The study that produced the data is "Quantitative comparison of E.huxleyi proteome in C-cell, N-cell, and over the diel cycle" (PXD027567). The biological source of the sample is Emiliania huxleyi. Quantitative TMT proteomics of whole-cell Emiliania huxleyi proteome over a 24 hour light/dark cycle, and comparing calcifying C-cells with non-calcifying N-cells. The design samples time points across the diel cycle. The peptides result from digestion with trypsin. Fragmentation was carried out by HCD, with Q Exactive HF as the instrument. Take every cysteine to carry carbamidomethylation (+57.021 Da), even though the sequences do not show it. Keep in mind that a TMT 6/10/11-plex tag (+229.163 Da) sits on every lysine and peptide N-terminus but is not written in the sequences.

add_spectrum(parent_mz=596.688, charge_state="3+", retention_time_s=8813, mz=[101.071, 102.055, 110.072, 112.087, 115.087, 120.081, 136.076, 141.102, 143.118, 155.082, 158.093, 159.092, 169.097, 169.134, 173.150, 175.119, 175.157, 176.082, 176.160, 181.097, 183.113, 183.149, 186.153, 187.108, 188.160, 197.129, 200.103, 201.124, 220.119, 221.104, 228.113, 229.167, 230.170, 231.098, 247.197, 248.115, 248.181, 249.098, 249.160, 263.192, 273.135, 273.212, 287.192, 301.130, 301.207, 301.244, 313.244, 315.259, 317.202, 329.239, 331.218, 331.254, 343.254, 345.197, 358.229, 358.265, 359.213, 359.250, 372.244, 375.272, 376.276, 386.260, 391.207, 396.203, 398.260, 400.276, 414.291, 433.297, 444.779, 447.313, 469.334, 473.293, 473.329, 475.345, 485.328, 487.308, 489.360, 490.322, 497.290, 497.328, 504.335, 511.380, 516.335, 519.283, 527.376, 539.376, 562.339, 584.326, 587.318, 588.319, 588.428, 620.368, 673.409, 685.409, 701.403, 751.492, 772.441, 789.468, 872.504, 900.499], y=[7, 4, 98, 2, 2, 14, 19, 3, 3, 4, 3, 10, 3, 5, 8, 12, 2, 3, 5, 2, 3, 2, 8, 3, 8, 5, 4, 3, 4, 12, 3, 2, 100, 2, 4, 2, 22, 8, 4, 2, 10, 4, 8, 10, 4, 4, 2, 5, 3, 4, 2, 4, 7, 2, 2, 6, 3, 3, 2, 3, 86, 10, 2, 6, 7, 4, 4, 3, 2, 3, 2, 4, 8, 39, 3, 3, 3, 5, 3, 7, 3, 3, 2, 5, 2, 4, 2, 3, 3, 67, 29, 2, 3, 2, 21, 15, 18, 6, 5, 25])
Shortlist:
1. GVSDLAQHYLVK (0.99)
Modifications: only the fixed ones | Monoisotopic mass: 1787.0347 Da | Share of listed intensity explained: 65% | Bond coverage: 11 of 11 | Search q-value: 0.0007 | Observed mass: 1787.042 Da | Order taken from the database: none
Fragment assignments:
230.170 → tag ion
110.072 → immonium H
376.276 → y1
588.319 → b4
475.345 → y2
588.428 → y3
900.499 → b7
701.403 → b5
136.076 → immonium Y
772.441 → b6
751.492 → y4
273.135 → internal-HY-CO
386.260 → b2
301.130 → internal-HY
287.192 → b1
101.071 → immonium Q
358.265 → a2
872.504 → a7
519.283 → b8 2+
473.293 → b3
200.103 → internal-AQ
359.250 → y1-NH3
169.097 → internal-VS-H2O
673.409 → a5
187.108 → internal-VS
444.779 → y5 2+